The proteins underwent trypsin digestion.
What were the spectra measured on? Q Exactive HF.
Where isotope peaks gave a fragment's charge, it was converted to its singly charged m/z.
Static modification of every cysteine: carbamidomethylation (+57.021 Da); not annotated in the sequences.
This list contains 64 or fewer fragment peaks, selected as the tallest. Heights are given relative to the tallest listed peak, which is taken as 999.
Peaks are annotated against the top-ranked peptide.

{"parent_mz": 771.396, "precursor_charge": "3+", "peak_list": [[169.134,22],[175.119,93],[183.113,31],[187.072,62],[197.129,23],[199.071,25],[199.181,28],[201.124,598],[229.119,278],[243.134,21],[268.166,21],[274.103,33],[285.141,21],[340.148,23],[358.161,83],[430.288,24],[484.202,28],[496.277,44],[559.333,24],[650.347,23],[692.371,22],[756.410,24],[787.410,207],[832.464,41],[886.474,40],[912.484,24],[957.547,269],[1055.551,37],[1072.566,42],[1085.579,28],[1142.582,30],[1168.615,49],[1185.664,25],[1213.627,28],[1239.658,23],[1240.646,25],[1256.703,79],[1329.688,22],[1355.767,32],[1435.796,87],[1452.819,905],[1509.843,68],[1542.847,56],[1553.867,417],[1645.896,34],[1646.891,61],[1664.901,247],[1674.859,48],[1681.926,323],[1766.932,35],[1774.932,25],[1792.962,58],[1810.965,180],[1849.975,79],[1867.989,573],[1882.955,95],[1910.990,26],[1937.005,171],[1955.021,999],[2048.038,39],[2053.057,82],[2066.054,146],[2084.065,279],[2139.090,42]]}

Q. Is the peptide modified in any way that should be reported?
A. None to report.

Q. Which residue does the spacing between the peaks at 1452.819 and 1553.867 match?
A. The gap comes to 101.048. The residue that fits is threonine (T), residue mass 101.048.

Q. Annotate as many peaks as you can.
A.
175.119 y1
430.288 y3
559.333 y4
957.547 y8
1185.664 y10
1256.703 y11
1355.767 y12
1452.819 y13
1553.867 y14
1681.926 y15
1810.965 y16
1867.989 y17
1955.021 y18
2084.065 y19
229.119 b2
358.161 b3
1055.551 y9-NH3
1435.796 y13-NH3
1664.901 y15-NH3
832.464 y15-H2O++
1792.962 y16-H2O
1849.975 y17-H2O
1937.005 y18-H2O
2066.054 y19-H2O
340.148 b3-H2O
484.202 b5-H2O
201.124 a2
169.134 int(PV-CO)
187.072 int(GE)
197.129 int(PV)
243.134 int(LE)
268.166 int(PVA)
274.103 int(ESG)
496.277 int(PVALD)

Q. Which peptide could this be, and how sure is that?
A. {"DLESGEQTPVALDAVVEEVRR": "almost certain, 99%"}